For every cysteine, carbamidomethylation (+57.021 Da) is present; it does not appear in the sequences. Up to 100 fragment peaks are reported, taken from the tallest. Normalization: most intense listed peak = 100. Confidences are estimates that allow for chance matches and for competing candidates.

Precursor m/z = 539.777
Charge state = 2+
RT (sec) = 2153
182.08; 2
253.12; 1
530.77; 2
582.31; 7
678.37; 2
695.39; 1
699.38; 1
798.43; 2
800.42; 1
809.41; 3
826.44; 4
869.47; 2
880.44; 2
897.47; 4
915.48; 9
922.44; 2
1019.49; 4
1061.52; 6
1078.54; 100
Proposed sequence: RPRGDLMAY (confidence 0.99)
Modified residues: none
Calculated mass: 1077.5389 Da
Bonds covered: 5 of 8
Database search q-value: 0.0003
Protein match: Multiple epidermal growth factor-like domains protein 8 (MEGF8, Q7Z7M0)
Neutral mass: 1077.539 Da
Residues the ladder does not order: P2-D5
Fragment matches: 182.08 is y1; 253.12 is y2; 530.77 is precursor-H2O^2+; 582.31 is b5; 678.37 is b6-NH3; 695.39 is b6; 798.43 is a7; 809.41 is b7-NH3; 826.44 is b7; 869.47 is a8; 880.44 is b8-NH3; 897.47 is b8; 922.44 is y8; 1078.54 is precursor

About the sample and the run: Sample conditions: organism: Homo sapiens infected with Mycobacterium bovis BCG; strain: THP-1; material: macrophage-like cells (PMA-differentiated); treatment: infection with BCG-GFP; extract: HLA class I-bound peptides (W6/32 immunoprecipitation); fraction: pooled odd HPLC fractions. There was no protease digestion in this experiment. The experiment used Orbitrap Fusion Lumos as its mass spectrometer.